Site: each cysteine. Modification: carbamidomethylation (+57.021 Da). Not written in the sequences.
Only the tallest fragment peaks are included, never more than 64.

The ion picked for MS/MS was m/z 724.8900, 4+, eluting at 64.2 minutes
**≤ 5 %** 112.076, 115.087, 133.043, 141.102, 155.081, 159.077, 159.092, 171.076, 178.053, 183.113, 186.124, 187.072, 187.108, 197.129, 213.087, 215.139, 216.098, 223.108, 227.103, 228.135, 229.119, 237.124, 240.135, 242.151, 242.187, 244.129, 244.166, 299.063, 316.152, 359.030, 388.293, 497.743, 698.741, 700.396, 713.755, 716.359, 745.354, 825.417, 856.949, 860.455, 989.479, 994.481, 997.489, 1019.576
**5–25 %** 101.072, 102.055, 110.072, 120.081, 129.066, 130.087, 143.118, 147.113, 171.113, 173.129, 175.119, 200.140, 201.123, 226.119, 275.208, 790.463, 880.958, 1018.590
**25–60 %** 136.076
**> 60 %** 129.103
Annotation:
  129.103 b2^2+
  136.076 Y immonium
  147.113 y1
  130.087 y1-NH3
  101.072 Q immonium
  201.123 LS internal
  173.129 LS-CO internal
  102.055 E immonium
  1018.590 y9
  275.208 y2
  790.463 y7
  133.043 C(cam) immonium
  242.187 LK internal
  316.152 DLS internal
  183.113 LS-H2O internal
  229.119 ID internal
  997.489 b16^2+
  388.293 y3
  244.129 KD internal
  216.098 SQ internal
  989.479 b8
  242.151 QI internal
  700.396 b6
Peptide call: KKDSQICELKYDKQ(deam)IDLSTVDLKK
Match confidence: 0.70
Other contenders: KKDSQICELKYDKQIDLSTVDLKK as its M+1 isotope (0.15)
The extra dalton could be deamidation or an isotope peak.
Protein: Mesencephalic astrocyte-derived neurotrophic factor (MANF, P55145) | Position in protein: 111-134 | Organism: Homo sapiens | Neutral mass: 2895.531 Da

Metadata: The sample comes from Homo sapiens. The sample: material: peripheral blood mononuclear cells; treatment: inflammatory stimulation plus dexamethasone; extract: nuclear proteins; method: Q Exactive LC-MS/MS. The protein sample was treated with trypsin for digestion. Dissociation method: HCD.